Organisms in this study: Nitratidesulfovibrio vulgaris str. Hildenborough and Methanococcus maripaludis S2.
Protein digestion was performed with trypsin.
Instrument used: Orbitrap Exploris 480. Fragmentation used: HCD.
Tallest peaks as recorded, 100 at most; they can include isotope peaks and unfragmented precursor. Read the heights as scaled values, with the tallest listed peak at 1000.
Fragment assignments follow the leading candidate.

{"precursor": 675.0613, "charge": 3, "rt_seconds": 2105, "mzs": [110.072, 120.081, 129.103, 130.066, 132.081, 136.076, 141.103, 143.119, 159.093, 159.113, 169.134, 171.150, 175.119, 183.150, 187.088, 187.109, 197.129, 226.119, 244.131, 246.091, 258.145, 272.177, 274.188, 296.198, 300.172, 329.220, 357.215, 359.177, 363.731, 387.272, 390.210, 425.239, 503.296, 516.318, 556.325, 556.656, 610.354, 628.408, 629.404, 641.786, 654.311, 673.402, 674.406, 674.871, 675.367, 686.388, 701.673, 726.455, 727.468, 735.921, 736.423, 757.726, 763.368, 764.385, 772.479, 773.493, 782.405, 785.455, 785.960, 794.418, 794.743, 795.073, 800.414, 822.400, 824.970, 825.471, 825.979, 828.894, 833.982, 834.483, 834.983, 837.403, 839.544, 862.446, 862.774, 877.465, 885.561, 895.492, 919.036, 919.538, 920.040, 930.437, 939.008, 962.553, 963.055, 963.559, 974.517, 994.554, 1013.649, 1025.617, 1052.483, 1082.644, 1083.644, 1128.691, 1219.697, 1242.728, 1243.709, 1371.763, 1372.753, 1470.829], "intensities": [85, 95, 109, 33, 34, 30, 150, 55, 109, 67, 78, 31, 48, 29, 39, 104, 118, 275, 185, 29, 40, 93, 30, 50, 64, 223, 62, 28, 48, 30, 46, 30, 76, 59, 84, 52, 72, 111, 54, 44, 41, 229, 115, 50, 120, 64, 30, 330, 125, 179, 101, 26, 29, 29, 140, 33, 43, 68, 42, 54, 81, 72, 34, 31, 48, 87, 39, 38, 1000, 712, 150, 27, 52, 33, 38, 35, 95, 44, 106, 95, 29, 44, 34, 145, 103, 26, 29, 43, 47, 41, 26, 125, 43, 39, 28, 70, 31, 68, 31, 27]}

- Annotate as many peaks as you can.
  y1+ (175.12), y3+ (390.21), y4+ (503.30), y6+ (673.40), y7+ (772.48), y8+ (885.56), y9+ (1013.65), y10+ (1128.69), y11+ (1242.73), y12+ (1371.76), y12++ (686.39), y13+ (1470.83), y13++ (735.92), y14++ (785.46), y15++ (833.98), y17++ (919.04), y18++ (962.55), b2+ (187.11), b3+ (244.13), b4+ (357.22), b9+ (895.49), y10-NH3++ (556.33), y15-H2O++ (824.97), y15-NH3++ (825.47), b3-H2O+ (226.12), a2+ (159.11), a4+ (329.22), internal-PV-CO (169.13), internal-PV (197.13), internal-SGL (258.15), internal-PVV (296.20), internal-PVVE (425.24), internal-PVVEND (654.31), y6+ iso1 (674.41), y13++ iso1 (736.42), y14++ iso1 (785.96), y15-NH3++ iso1 (825.98), y15++ iso1 (834.48), y15++ iso2 (834.98), y17++ iso1 (919.54), y17++ iso2 (920.04), y18++ iso1 (963.06), y18++ iso2 (963.56)

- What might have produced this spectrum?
  VSGLPVVENDKLVGILTNR - 0.99
Apparently also in the isolation window: LWQADHAEVWDKHGWIPLEVIR (4+, m/z 675.36): b2+ (300.17), y3+ (387.27), y4+ (516.32), y5+ (629.40), y6+ (726.46), y7+ (839.54), y8+ (1025.62), y9+ (1082.64), y10+ (1219.70)